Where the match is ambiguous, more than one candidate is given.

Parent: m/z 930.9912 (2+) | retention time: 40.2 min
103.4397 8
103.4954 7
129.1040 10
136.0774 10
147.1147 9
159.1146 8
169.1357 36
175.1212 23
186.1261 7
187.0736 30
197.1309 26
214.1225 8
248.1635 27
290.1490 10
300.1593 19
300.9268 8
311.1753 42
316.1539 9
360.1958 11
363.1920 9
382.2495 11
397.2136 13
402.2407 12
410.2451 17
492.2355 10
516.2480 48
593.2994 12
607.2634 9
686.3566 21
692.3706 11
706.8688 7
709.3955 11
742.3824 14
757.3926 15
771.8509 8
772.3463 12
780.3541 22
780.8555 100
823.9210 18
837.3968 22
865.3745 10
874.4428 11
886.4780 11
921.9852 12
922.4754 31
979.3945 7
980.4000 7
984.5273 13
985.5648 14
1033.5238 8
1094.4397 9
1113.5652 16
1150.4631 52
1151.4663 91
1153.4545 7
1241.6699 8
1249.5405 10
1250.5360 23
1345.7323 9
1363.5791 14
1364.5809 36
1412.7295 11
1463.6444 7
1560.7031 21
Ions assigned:
y1+ +R 175.12
y2+ +D 290.15
y4+ +PE 516.25
y6+ +GL 686.36
y7+ +A 757.39
y9+ +NL 984.53
y10+ +E 1113.57
y11+ +K 1241.67
y13+ +GN 1412.73
y13++ 706.87
y14++ +A 742.38
y15++ +Y 823.92
y16++ +T 874.44
b13+ 1345.73
b2-H2O+ 197.13
b3-H2O+ 360.20
p-H2O++ 921.99
p-NH3++ 922.48
imm Y 136.08
Suggested sequence: LTYAGNKENLAGLPEDR
P(correct): 0.99
Modified residues: none
Theoretical neutral mass: 1859.9377 Da
Error: +16.2 ppm
Intensity explained: 27%
Bond coverage: 12 of 16
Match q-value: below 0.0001
Probable co-eluting peptide: GELPVNVGNDEQDEDTK (2+, m/z 929.93): y1+ 147.11, b2+ 187.07, y2+ 248.16, b3+ 300.16, y3+ 363.19, b4+ 397.21, y4+ 492.24, y5+ 607.26, b7+ 709.40, y8+ 979.39, y10+ 1150.46, y11+ 1249.54, y12+ 1363.58

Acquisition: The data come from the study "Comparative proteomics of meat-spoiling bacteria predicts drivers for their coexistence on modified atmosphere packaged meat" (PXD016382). The protease used was trypsin. Instrument used: Q Exactive HF-X. Fragmentation used: HCD.